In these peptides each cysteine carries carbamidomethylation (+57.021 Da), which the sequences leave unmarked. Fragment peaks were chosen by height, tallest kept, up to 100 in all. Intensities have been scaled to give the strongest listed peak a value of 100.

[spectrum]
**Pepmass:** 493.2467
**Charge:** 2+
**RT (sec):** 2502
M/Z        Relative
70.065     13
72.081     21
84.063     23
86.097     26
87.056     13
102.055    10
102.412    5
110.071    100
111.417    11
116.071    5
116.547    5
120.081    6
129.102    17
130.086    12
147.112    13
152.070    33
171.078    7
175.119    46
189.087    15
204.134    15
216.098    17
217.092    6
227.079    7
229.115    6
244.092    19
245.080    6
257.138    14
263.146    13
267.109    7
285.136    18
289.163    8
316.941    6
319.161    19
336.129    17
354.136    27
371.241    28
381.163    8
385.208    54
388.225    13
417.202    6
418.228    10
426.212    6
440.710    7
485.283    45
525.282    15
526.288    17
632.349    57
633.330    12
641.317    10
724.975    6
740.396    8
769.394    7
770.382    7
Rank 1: SEHFNPVR
Conf.: almost certain
Modified residues: none; Chemical formula: C43H64N14O13; Theoretical neutral mass: 984.4777 Da; Explained intensity: 54%; Cleavages seen: 5 of 7; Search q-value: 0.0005
Matched peaks:
175.119,y1
371.241,y3
485.283,y4
632.349,y5
385.208,y6²⁺
354.136,b3
336.129,b3-H2O
189.087,a2
257.138,int(HF-CO)
267.109,int(EH)
285.136,int(HF)
70.065,imm(P)
72.081,imm(V)
87.056,imm(N)
102.055,imm(E)
110.071,imm(H)
120.081,imm(F)

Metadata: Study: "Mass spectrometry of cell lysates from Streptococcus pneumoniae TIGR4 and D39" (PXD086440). Species listed for the study: Streptococcus pneumoniae TIGR4 and Streptococcus pneumoniae D39. The digest was prepared with trypsin. MS instrument: Q Exactive HF.